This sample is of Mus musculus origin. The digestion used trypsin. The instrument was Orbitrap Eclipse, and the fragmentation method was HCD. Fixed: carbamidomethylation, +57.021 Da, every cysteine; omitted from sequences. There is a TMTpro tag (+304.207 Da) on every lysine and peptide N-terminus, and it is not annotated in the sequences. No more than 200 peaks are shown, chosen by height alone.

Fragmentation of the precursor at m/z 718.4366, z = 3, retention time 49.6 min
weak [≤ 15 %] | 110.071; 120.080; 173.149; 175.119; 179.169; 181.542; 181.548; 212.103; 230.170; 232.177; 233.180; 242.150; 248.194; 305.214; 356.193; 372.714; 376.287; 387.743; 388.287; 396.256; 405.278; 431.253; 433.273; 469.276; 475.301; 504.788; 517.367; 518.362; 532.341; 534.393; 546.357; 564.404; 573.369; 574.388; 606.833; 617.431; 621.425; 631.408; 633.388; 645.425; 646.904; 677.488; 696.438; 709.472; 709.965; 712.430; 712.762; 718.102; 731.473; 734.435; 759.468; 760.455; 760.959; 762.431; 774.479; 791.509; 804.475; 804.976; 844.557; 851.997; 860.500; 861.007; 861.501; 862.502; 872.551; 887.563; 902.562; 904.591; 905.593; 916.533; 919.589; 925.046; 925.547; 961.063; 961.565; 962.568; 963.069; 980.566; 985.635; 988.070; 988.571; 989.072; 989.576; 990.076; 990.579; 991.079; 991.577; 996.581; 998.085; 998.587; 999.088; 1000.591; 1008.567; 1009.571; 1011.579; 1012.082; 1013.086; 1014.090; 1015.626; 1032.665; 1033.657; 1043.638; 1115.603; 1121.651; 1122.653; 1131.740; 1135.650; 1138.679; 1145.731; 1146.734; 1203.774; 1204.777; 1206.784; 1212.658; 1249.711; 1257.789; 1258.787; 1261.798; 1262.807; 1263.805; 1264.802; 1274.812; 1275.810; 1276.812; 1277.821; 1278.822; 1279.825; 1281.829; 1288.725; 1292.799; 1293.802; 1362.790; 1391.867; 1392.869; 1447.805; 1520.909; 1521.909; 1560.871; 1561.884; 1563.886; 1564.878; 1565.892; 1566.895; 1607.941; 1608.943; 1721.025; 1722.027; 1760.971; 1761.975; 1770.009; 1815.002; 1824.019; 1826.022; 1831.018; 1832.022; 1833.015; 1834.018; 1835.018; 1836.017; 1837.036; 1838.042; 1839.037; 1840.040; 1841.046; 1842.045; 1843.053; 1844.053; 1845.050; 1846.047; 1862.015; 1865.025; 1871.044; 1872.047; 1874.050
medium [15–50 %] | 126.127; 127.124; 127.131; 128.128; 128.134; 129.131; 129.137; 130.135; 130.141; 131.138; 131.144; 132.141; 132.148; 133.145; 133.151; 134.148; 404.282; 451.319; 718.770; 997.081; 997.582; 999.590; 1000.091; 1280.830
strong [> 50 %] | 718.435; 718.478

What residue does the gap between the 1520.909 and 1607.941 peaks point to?
Peak-to-peak difference 87.032; matches serine (S), residue mass 87.032.

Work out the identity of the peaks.
imm. F 120.080
reporter ion 126.127
reporter ion 127.124
reporter ion 127.131
reporter ion 128.128
reporter ion 128.134
reporter ion 129.131
reporter ion 129.137
reporter ion 130.135
reporter ion 130.141
reporter ion 131.138
reporter ion 131.144
reporter ion 132.141
reporter ion 132.148
reporter ion 133.145
reporter ion 133.151
reporter ion 134.148
cleaved tag 305.214
y_4-NH3²⁺ 387.743
y_4²⁺ 396.256
a_1 405.278
b_1 433.273
y_1 451.319
a_2 518.362
b_2 546.357
y_7²⁺ 573.369
b_3 633.388
y_8²⁺ 646.904
y_9²⁺ 696.438
p-H2O³⁺ 712.430
p-NH3³⁺ 712.762
p³⁺ 718.435
p³⁺ 13C 718.770
a_4 734.435
y_10²⁺ 760.959
b_4 762.431
y_4-NH3 774.479
y_4 791.509
y_11²⁺ 804.475
y_11²⁺ 13C 804.976
b_12²⁺ 851.997
b_5 861.501
b_5 13C 862.502
y_5-NH3 887.563
y_5 904.591
y_5 13C 905.593
a_6 980.566
b_6 1008.567
b_6 13C 1009.571
y_6-NH3 1015.626
b_7 1121.651
b_7 13C 1122.653
y_7 1145.731
y_7 13C 1146.734
b_8 1249.711
y_8 1292.799
y_8 13C 1293.802
b_9 1362.790
y_9 1391.867
y_9 13C 1392.869
y_10 1520.909
y_10 13C 1521.909
y_11 1607.941
y_11 13C 1608.943
y_12 1721.025
y_12 13C 1722.027

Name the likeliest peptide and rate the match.
QLSEVFIQLPSRK
Assignment confidence: 99%

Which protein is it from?
SWI/SNF-related matrix-associated actin-dependent regulator of chromatin subfamily A member 2 (Smarca2, Q6DIC0), residues 1409 to 1421 (shared; other genes: 1).

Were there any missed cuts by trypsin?
1 skipped, after R12.

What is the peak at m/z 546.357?
At m/z 546.357: b_2, corresponding to the first 2 residues (QL), charge 1+.